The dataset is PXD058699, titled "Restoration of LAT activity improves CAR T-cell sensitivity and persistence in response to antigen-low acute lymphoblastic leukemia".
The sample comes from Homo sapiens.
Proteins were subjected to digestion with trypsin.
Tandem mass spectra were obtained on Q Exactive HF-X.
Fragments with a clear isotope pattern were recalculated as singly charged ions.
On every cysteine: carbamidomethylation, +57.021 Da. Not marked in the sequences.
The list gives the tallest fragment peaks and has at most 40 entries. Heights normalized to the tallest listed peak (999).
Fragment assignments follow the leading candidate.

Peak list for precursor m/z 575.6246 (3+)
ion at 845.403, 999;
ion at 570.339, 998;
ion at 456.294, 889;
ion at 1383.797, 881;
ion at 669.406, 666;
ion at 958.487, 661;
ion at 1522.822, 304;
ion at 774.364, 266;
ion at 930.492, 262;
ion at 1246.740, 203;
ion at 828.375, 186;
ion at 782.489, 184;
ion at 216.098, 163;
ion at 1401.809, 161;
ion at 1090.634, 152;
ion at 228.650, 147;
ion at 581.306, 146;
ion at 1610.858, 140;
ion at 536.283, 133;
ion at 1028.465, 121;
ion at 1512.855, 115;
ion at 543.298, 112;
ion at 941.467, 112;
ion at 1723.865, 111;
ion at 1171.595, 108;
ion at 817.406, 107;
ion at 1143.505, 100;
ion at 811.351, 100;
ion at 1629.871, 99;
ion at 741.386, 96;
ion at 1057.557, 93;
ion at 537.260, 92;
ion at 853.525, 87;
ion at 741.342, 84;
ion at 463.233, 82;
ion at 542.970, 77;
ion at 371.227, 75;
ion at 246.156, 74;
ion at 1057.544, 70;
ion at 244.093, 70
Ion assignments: y2 = 246.156, y4 = 456.294, y4^2 = 228.650, y5 = 570.339, y6 = 669.406, y7 = 782.489, y8 = 853.525, y13^2 = 741.386, b2 = 244.093, y11-H3PO4 = 1090.634, y12-H3PO4 = 1246.740, y13-H3PO4 = 1383.797, b7-H3PO4 = 774.364, b8-H3PO4 = 845.403, b9-H3PO4 = 958.487, b10-H3PO4 = 1057.557, b11-H3PO4 = 1171.595, a2 = 216.098, p-H3PO4^3 = 542.970
Putative IDs:
  NEHRPAS[Phospho]ALVNPLAR	confident
Modified residues: phosphorylation on S7
Molecular formula: C70H118N25O24P
Monoisotopic mass: 1723.8519 Da
Mass error: +0.0 ppm
Share of listed intensity explained: 72%
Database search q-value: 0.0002
Protein match: Protein transport protein Sec16A (SEC16A, O15027)
Position in protein: 325-339
Species: Homo sapiens
Precursor neutral mass: 1723.852 Da
Residues the ladder does not order: N1-E2, H3-S7, P12-L13, A14-R15